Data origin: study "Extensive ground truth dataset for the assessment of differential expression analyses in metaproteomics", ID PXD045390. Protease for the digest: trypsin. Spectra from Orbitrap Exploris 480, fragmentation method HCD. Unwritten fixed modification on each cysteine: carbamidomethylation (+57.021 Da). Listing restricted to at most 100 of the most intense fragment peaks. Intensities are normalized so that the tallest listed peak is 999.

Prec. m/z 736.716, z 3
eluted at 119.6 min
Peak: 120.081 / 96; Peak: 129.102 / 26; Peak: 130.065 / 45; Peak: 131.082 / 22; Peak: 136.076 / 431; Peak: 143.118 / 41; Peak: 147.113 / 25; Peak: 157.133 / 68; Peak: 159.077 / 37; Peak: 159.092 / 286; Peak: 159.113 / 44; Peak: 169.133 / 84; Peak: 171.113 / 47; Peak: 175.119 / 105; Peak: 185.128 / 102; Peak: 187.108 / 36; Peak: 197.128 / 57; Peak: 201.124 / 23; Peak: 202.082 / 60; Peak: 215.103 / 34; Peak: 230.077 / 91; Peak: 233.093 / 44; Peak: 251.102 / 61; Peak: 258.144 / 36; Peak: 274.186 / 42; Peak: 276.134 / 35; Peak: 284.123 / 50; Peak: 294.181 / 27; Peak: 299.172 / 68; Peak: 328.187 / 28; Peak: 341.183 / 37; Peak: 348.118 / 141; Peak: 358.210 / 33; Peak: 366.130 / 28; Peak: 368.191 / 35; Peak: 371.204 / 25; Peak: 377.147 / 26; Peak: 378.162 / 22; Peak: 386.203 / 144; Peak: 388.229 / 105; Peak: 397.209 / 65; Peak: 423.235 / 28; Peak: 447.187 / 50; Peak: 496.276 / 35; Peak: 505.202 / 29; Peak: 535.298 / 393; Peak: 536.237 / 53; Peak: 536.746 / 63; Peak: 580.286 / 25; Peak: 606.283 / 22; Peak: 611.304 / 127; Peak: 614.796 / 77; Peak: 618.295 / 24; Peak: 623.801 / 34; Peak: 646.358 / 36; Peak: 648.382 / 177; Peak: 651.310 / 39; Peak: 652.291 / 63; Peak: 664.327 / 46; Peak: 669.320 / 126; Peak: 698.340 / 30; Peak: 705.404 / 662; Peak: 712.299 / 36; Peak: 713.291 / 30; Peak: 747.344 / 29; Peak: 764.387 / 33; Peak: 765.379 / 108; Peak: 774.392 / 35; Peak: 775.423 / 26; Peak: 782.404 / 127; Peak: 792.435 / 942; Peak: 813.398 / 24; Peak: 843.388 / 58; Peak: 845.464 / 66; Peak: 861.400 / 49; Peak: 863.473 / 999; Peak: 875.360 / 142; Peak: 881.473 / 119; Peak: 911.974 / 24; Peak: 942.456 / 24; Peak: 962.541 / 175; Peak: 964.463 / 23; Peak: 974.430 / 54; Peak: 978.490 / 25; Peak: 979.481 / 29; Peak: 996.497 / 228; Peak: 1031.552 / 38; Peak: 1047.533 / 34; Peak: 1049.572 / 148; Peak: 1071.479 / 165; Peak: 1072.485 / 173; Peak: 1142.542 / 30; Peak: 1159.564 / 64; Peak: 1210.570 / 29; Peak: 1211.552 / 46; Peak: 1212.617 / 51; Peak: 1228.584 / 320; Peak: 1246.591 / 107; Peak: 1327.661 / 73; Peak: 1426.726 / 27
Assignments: 863.473 y8 | 792.435 y7 | 705.404 y6 | 136.076 Y immonium | 535.298 y4 | 1228.584 b12-H2O | 996.497 b10 | 648.382 y5 | 962.541 y9 | 1049.572 y10 | 386.203 b4 | 348.118 internal DYS-H2O | 611.304 internal PGEIVD | 782.404 b8 | 669.320 b7 | 881.473 b9 | 765.379 b8-NH3 | 1246.591 b12 | 175.119 y1 | 388.229 y3 | 185.128 b2 | 120.081 F immonium | 1327.661 y12 | 299.172 b3 | 157.133 a2 | 845.464 y8-H2O | 397.209 internal PGEI | 1159.564 b11 | 652.291 b7-NH3 | 251.102 internal YS | 202.082 internal NS | 284.123 internal PGE | 171.113 internal VA | 233.093 internal YS-H2O | 159.113 internal SV-CO | 274.186 y2 | 143.118 internal VA-CO | 651.310 b7-H2O | 159.077 internal AS | 258.144 internal SVA | 187.108 internal SV | 368.191 b4-H2O | 496.276 internal PGEIV | 215.103 internal VD | 764.387 b8-H2O | 358.210 a4 | 1142.542 b11-NH3 | 979.481 b10-NH3 | 366.130 internal DYS | 423.235 y8-H2O 2+ | 328.187 internal IVD | 1426.726 y13 | 978.490 b10-H2O | 371.204 y3-NH3 | 911.974 y17 2+ | 131.082 internal AS-CO
Candidate: LANSPGEIVDYSVASGIFNVR [confident]
Formula: C98H154N26O32
Share of listed intensity explained: 76%
Protein match: Methyltransferase domain-containing protein (RL0800, Q1ML60)
Position in protein: 96-116
Measured neutral mass: 2207.126 Da
Stretches of unproven order: L1-A2, P5-E7
Probable second peptide in the scan: DNFQIEDSWPVYCEEFK/3 at m/z 735.98, with 147.113 y1 | 230.077 b2 | 294.181 y2 | 377.147 b3 | 505.202 b4 | 712.299 y5 | 875.360 y6 | 974.430 y7 | 1071.479 y8